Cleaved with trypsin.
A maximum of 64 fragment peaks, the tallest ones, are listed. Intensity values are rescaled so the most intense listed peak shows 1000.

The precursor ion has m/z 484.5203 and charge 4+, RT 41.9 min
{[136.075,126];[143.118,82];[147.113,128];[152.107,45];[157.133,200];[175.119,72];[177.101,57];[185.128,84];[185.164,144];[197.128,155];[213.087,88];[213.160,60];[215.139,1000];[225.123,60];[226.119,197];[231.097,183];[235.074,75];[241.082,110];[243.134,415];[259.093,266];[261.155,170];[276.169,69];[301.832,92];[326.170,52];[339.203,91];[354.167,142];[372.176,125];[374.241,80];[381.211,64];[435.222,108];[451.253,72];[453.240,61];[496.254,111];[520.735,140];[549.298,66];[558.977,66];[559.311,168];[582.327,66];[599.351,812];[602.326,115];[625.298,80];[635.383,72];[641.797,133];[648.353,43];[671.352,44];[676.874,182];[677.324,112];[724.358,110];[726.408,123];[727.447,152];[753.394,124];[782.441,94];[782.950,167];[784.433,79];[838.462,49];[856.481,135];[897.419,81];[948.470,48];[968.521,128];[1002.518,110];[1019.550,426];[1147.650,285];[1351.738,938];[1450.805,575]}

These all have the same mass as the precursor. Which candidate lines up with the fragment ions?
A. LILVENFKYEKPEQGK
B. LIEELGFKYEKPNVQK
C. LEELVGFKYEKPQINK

Candidate C: LEELVGFKYEKPQINK. Per candidate, the matched b and y ions number 1 for A, 3 for B and 15 for C.

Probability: 0.99
Fragment annotation: 215.139 a2; 1351.738 y11; 599.351 y5; 1450.805 y12; 1019.550 y8; 243.134 b2; 1147.650 y9; 259.093 internal EE; 226.119 internal PQ; 231.097 internal EE-CO; 261.155 y2; 727.447 y6; 185.164 internal LV-CO; 354.167 b3-H2O; 856.481 y7; 147.113 y1; 136.075 imm Y; 372.176 b3; 496.254 internal GFKY; 1002.518 y8-NH3; 241.082 internal EE-H2O; 782.441 y13++; 339.203 internal PQI; 374.241 y3; 451.253 y11+++; 276.169 internal FK; 558.977 b14+++; 582.327 y5-NH3; 213.160 internal LV; 225.123 b2-H2O